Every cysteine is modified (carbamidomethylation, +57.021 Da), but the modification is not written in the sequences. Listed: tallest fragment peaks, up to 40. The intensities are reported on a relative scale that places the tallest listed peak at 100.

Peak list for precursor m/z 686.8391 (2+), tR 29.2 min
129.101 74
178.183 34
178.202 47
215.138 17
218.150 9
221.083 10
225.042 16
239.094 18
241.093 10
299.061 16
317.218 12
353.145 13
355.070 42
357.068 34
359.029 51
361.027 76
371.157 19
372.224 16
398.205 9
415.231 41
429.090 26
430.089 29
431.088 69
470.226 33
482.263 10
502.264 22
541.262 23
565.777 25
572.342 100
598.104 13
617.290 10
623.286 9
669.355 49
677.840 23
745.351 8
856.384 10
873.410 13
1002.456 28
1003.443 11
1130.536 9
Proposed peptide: ELKEQQDSPGNK
Confidence: 99%
Precursor mass error: +0.5 ppm; Matched intensity: 27%; Protein match: Alpha-2-antiplasmin (SERPINF2, P08697); Protein positions: 443-454; Protein's organism: Homo sapiens; Observed mass: 1371.664 Da; Order not shown by the fragments: E1-L2, P9-K12
Fragment assignments: 415.231 = y4; 502.264 = y5; 617.290 = y6; 745.351 = y7; 873.410 = y8; 1002.456 = y9; 565.777 = y10++; 129.101 = y1-H2O; 398.205 = y4-NH3; 856.384 = y8-NH3; 482.263 = b4-H2O; 215.138 = a2; 677.840 = precursor-H2O++

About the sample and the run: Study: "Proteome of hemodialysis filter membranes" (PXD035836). Taxonomy: Homo sapiens. Proteins adsorbed to used hemodialysis filter membranes from end-stage renal disease patients were eluted with a chaotropic buffer and characterised by shotgun proteomics to define a core membrane-bound proteome. The design covers inter-patient variability (one dialyzer per patient, helixone versus standard polysulfone membranes) and intra-patient stability (four dialyzers of one patient over 10 days). Recorded for this sample: material: hemodialysis membrane eluate; clinical group: end stage renal disease; treatment: hemodialysis; extract: chaotropic buffer elution; method: Orbitrap Fusion Lumos. The sample was digested using trypsin. The fragmentation method was HCD.